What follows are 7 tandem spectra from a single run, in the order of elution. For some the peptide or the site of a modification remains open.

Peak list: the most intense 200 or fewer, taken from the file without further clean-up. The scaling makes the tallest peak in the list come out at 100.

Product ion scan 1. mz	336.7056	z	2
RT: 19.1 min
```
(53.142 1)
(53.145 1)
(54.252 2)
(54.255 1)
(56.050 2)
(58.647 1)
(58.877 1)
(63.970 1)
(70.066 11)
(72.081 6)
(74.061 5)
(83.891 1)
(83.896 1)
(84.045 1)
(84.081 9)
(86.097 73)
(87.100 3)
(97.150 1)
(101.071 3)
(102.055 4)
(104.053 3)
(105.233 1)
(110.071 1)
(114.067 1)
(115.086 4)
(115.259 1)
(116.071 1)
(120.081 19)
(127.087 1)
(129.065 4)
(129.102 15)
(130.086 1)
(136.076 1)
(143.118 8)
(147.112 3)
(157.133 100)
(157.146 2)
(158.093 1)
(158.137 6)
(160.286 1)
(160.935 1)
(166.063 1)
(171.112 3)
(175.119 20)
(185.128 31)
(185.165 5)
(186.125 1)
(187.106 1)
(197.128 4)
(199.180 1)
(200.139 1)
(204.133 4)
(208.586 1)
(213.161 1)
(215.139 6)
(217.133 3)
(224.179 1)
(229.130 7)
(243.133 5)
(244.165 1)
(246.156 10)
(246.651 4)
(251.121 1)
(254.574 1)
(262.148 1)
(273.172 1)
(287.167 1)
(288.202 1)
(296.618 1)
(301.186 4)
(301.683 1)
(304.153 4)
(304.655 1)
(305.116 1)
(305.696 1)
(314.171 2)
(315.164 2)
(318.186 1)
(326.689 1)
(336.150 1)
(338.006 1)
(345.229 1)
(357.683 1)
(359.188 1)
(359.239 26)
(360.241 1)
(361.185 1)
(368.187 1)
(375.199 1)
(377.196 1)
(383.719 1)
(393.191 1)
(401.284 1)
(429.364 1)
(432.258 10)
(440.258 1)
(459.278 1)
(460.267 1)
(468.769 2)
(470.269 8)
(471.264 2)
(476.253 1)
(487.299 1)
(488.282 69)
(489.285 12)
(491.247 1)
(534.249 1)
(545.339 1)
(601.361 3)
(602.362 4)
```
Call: unassigned

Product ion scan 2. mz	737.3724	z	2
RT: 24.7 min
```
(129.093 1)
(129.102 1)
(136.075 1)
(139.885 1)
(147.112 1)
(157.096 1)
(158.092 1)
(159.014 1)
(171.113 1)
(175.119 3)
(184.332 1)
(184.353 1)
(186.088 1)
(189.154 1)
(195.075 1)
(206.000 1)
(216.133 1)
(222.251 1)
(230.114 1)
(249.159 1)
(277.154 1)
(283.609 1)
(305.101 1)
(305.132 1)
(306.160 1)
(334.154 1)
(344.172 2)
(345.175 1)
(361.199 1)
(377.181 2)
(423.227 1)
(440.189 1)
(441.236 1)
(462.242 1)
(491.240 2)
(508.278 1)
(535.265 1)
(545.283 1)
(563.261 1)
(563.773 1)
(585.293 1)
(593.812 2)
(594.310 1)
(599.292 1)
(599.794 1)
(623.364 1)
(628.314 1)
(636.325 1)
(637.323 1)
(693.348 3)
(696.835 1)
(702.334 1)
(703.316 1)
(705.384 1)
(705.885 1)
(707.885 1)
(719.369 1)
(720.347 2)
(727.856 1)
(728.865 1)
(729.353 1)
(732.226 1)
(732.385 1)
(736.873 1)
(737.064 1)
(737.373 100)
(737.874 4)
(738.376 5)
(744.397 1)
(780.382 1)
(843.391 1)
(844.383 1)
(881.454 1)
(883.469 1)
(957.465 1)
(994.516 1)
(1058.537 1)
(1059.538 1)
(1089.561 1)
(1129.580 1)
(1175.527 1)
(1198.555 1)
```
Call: no reliable match

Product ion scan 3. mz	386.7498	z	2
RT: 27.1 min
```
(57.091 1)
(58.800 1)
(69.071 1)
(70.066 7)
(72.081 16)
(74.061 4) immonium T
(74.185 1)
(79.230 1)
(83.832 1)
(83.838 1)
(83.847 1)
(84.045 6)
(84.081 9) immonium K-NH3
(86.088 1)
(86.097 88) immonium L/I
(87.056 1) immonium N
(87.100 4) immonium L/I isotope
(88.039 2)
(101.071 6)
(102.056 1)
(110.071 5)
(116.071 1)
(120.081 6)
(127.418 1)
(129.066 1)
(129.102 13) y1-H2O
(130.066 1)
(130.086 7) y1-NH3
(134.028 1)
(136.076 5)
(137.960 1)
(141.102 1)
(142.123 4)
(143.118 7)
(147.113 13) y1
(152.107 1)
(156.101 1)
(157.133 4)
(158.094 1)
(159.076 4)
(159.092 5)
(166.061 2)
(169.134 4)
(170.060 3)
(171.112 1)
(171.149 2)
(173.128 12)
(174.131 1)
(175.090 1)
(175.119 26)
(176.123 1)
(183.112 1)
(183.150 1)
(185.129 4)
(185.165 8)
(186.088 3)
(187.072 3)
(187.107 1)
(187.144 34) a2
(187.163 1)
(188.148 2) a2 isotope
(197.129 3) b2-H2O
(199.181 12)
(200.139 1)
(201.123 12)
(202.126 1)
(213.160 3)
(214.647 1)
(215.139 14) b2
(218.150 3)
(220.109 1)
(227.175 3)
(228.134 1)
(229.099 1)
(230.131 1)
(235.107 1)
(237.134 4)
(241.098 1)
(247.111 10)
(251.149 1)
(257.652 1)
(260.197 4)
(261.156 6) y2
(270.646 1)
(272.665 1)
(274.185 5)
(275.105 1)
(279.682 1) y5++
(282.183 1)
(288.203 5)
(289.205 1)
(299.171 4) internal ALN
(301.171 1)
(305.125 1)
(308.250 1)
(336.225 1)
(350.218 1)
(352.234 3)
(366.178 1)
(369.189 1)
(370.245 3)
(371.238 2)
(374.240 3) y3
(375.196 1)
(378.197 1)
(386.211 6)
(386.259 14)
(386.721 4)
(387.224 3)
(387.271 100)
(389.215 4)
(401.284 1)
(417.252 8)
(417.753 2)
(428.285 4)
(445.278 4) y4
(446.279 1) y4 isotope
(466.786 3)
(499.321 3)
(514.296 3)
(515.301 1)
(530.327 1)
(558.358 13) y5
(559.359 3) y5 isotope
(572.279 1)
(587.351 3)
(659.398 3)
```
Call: LTLALNK (about even); LTLAINK (about even)
The I/L forms fit the peaks equally well.

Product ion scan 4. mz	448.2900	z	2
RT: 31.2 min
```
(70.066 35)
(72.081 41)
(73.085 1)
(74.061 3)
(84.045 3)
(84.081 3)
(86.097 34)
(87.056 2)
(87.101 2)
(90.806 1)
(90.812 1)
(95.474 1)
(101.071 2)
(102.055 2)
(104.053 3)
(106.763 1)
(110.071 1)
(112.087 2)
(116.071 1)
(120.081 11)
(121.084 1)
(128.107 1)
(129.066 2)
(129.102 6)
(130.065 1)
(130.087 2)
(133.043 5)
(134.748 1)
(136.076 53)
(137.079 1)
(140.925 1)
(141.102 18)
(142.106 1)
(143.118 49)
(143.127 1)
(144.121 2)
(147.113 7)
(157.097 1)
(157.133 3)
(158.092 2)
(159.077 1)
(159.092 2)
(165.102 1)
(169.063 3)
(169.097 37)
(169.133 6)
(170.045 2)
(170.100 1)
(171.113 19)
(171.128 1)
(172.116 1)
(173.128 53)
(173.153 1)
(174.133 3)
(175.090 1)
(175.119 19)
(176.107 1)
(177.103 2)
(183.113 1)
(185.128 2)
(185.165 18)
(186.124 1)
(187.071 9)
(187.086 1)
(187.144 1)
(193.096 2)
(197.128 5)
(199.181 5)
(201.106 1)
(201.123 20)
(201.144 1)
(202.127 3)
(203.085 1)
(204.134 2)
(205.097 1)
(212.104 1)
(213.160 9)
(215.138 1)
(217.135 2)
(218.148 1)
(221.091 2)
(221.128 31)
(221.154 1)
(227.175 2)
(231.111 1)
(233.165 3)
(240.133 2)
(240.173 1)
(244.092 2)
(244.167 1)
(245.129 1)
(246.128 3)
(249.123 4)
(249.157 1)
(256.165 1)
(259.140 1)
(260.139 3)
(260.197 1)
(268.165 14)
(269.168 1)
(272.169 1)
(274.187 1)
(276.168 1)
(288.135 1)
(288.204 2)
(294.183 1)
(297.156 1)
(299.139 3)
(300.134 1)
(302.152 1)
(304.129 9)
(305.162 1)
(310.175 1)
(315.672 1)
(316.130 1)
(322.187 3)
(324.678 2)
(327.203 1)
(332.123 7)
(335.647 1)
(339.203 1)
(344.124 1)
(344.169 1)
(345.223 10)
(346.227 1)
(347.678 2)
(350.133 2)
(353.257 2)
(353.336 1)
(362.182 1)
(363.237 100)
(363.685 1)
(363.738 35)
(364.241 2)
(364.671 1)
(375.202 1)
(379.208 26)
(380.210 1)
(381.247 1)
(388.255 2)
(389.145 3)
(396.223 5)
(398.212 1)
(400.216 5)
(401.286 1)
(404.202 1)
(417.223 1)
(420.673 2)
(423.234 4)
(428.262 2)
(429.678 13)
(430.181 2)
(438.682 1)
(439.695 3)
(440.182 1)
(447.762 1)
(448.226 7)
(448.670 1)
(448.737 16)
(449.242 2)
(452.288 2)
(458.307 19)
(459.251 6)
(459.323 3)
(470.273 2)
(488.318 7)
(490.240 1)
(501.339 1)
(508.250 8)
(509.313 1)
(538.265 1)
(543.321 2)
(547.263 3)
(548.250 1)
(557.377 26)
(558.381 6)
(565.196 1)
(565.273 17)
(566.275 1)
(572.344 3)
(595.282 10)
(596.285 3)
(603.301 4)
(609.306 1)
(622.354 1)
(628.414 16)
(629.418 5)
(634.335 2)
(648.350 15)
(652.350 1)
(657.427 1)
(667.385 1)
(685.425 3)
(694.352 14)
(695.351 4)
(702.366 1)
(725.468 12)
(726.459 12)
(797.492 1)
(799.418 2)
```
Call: no peptide assigned

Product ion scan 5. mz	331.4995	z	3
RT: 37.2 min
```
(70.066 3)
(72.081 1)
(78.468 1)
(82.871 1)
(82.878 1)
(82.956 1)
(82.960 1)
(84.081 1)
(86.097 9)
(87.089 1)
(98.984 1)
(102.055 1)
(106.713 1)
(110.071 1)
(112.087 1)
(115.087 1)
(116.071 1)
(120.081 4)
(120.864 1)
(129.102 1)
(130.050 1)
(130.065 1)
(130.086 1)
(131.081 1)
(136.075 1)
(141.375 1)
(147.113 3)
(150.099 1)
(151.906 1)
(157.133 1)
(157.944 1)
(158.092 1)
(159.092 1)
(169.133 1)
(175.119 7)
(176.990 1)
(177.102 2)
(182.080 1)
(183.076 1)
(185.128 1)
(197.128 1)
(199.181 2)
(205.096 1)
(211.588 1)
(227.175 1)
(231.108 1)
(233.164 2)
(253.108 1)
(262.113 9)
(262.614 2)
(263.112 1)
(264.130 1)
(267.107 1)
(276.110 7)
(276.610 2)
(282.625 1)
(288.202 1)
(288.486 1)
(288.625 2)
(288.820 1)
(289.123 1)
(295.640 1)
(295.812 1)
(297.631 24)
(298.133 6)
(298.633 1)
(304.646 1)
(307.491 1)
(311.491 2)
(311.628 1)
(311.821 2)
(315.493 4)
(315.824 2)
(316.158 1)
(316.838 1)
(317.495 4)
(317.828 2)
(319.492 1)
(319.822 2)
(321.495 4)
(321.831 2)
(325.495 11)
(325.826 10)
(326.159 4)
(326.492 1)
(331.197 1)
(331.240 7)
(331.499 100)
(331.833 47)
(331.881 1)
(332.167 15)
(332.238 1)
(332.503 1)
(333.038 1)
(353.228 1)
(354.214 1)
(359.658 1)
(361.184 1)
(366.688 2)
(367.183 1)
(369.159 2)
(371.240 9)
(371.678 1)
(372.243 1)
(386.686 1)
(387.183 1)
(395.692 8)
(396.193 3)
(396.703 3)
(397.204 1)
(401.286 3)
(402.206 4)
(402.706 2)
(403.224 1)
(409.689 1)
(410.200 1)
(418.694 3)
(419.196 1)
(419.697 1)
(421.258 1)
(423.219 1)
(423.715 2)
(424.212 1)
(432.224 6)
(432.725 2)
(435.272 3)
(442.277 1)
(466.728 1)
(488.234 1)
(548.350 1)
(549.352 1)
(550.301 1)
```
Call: not identified

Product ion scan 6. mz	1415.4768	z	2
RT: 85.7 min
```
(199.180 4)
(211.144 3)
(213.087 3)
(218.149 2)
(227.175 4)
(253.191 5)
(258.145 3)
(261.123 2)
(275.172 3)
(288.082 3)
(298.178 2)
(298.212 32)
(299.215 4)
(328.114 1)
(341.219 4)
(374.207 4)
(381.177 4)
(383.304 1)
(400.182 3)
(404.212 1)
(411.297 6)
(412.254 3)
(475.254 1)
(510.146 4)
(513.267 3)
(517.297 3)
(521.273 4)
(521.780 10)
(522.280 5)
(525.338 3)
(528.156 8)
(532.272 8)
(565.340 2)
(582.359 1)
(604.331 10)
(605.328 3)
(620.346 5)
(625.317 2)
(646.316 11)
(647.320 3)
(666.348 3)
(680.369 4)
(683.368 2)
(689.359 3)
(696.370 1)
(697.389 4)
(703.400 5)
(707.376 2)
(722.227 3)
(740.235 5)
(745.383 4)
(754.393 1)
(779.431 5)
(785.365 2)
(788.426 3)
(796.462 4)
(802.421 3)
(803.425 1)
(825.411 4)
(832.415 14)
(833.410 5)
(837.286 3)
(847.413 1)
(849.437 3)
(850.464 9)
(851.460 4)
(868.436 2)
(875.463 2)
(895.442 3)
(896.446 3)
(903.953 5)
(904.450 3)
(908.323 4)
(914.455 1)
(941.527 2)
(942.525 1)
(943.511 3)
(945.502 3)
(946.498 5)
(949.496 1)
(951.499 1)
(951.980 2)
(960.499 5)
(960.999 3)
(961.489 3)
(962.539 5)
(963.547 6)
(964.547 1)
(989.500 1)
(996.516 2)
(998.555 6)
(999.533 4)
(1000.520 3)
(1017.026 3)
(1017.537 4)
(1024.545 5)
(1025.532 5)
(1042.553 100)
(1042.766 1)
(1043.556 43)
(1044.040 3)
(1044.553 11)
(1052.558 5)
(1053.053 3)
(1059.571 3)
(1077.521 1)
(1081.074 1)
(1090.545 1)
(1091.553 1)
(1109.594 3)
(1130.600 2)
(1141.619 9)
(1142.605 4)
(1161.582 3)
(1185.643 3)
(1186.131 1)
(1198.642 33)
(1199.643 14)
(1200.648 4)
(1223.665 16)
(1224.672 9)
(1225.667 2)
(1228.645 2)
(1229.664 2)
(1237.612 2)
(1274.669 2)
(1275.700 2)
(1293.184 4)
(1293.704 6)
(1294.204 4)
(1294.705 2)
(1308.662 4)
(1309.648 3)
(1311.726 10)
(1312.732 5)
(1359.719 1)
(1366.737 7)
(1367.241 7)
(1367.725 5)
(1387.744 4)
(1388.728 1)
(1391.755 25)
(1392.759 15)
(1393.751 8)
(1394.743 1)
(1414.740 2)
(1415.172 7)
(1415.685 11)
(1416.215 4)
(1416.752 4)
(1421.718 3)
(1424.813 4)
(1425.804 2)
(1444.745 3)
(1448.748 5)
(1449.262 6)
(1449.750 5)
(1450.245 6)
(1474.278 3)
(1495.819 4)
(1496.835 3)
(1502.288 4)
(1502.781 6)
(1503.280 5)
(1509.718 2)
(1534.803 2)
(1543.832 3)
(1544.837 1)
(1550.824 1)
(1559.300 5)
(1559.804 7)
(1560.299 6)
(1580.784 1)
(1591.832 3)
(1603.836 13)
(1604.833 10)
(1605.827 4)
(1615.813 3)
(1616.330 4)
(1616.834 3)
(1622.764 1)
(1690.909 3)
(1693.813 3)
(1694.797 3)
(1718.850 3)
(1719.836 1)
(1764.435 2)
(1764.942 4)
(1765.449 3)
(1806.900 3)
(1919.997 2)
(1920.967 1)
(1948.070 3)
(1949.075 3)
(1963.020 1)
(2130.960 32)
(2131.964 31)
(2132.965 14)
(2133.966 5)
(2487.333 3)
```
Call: none found

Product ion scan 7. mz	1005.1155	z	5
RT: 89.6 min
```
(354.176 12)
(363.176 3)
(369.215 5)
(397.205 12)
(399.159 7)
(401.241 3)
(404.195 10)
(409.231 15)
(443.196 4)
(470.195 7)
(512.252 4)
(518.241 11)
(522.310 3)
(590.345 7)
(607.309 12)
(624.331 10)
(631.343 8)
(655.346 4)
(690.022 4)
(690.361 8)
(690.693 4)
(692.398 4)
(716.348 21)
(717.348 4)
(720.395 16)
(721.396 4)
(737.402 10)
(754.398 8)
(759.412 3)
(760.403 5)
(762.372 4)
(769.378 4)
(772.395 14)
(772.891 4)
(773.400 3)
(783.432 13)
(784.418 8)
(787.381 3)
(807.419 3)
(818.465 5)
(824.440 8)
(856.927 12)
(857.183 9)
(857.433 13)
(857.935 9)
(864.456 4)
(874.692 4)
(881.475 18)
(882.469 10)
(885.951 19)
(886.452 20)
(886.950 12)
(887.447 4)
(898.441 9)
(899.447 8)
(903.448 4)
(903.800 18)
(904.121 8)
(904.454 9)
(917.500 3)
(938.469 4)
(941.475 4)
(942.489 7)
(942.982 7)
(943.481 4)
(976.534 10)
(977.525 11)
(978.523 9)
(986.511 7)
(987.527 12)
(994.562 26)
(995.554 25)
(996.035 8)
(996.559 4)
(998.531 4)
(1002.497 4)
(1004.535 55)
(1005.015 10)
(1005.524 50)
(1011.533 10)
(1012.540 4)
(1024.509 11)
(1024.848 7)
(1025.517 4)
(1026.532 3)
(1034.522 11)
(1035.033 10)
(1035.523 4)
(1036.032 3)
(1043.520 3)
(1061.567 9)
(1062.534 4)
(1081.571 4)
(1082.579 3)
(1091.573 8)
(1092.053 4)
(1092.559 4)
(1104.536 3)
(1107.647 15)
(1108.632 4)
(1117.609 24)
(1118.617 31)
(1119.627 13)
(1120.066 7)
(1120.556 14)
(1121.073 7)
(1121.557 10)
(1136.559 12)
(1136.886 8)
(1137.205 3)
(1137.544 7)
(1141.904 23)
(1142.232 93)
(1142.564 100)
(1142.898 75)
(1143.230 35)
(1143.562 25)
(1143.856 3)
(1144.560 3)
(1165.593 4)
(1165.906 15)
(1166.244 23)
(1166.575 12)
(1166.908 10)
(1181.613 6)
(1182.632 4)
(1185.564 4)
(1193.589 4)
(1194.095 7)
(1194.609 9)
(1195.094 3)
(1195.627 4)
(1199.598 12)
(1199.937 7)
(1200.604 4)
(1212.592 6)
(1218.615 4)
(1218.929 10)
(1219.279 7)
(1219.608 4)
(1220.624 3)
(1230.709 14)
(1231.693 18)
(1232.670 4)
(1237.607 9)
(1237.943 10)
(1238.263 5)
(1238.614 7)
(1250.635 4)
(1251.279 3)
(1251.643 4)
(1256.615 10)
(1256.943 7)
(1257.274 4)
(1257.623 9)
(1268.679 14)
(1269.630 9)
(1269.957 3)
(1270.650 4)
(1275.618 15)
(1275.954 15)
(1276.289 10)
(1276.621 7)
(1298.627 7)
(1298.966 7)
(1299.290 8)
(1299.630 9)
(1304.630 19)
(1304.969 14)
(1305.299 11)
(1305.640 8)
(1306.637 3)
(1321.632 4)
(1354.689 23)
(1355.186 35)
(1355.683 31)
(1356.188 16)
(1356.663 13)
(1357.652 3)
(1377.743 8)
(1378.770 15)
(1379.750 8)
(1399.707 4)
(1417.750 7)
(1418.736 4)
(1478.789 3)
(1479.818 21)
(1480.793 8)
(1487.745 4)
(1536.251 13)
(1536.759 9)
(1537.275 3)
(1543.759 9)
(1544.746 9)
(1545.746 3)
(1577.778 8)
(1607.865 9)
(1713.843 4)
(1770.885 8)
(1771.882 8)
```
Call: unassigned

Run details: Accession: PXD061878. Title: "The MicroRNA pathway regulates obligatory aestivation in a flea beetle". The biological source of the sample is Psylliodes chrysocephalus. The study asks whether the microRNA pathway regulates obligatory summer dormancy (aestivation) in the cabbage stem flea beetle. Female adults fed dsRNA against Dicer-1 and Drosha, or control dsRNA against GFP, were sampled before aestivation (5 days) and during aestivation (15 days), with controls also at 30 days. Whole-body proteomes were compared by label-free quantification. Proteins were subjected to digestion with trypsin. For these measurements the instrument was Q Exactive and fragmentation was done by HCD.